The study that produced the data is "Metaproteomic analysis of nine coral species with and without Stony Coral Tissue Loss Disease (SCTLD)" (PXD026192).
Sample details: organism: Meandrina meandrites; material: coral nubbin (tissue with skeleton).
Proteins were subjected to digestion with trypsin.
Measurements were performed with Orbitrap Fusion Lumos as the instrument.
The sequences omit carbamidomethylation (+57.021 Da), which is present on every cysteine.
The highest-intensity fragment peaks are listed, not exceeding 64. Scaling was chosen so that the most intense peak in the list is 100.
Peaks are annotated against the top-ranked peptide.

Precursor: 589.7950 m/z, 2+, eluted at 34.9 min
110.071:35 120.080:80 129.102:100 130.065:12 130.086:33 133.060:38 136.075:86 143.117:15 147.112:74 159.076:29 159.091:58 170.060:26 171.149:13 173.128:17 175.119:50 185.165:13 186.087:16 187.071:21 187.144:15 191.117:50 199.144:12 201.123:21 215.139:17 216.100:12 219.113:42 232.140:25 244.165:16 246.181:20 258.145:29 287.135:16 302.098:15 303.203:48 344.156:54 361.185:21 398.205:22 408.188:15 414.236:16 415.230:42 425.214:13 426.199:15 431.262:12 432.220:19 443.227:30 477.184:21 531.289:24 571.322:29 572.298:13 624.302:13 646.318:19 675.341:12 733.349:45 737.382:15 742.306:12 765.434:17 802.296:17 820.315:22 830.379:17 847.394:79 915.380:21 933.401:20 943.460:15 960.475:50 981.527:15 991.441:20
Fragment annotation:
| m/z | ion |
|---|---|
| 175.119 | y1 +R |
| 232.140 | y2 +G |
| 361.185 | y3 +E |
| 432.220 | y4 +A |
| 531.289 | y5 +V |
| 646.318 | y6 +D |
| 733.349 | y7 +S |
| 847.394 | y8 +N |
| 960.475 | y9 +L |
| 219.113 | b2 +AF |
| 344.156 | y3-17 |
| 943.460 | y9-17 |
| 191.117 | a2 |
| 120.080 | imm(F) |
First choice: AFLNSDVAEGR
Match confidence: confident
Other possibilities: -
Mods: none
Chemical formula: C50H79N15O18
Error: +2.3 ppm
Explained intensity: 32%
Backbone bonds with an ion: 9 of 10
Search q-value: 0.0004
Measured neutral mass: 1177.575 Da